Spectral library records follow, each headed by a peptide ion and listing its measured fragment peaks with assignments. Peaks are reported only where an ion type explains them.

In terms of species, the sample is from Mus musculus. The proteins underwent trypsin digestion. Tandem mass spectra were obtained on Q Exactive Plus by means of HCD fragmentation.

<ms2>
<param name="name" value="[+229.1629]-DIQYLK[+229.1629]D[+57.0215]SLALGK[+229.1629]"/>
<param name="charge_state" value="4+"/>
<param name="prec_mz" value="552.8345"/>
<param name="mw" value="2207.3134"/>
<peakList>
<pt mass="101.071" abundance="5" ion="immonium Q"/>
<pt mass="136.075" abundance="41" ion="immonium Y"/>
<pt mass="157.133" abundance="10" ion="internal LA-CO"/>
<pt mass="173.128" abundance="2" ion="internal SL-CO"/>
<pt mass="185.128" abundance="3" ion="internal LA"/>
<pt mass="201.123" abundance="2" ion="internal SL"/>
<pt mass="230.169" abundance="36" ion="cleaved tag"/>
<pt mass="273.693" abundance="4" ion="y(3)++"/>
<pt mass="345.196" abundance="13" ion="b(1)"/>
<pt mass="376.274" abundance="23" ion="y(1)"/>
<pt mass="430.285" abundance="5" ion="a(2)"/>
<pt mass="433.296" abundance="100" ion="y(2)"/>
<pt mass="458.279" abundance="16" ion="b(2)"/>
<pt mass="528.371" abundance="2" ion="y(3)-H2O"/>
<pt mass="530.312" abundance="7" ion="internal K[+229.1629]D[+57.0215]"/>
<pt mass="546.380" abundance="30" ion="y(3)"/>
<pt mass="558.344" abundance="3" ion="a(3)"/>
<pt mass="586.338" abundance="32" ion="b(3)"/>
<pt mass="599.333" abundance="9" ion="internal K[+229.1629]D[+57.0215]S-H2O"/>
<pt mass="617.344" abundance="4" ion="internal K[+229.1629]D[+57.0215]S"/>
<pt mass="617.417" abundance="19" ion="y(4)"/>
<pt mass="643.391" abundance="3" ion="internal LK[+229.1629]D[+57.0215]"/>
<pt mass="673.922" abundance="4" ion="y(8)++"/>
<pt mass="696.398" abundance="23" ion="b(7)++"/>
<pt mass="721.404" abundance="4" ion="a(4)"/>
<pt mass="730.909" abundance="16" ion="b(8)-H2O++"/>
<pt mass="732.368" abundance="3" ion="b(4)-NH3"/>
<pt mass="739.914" abundance="24" ion="b(8)++"/>
<pt mass="749.400" abundance="18" ion="b(4)"/>
<pt mass="787.450" abundance="3" ion="b(9)-H2O++"/>
<pt mass="796.457" abundance="11" ion="b(9)++"/>
<pt mass="806.456" abundance="3" ion="internal YLK[+229.1629]D[+57.0215]"/>
<pt mass="831.974" abundance="9" ion="b(10)++"/>
<pt mass="862.484" abundance="3" ion="b(5)"/>
</peakList>
</ms2>
How sure: 90%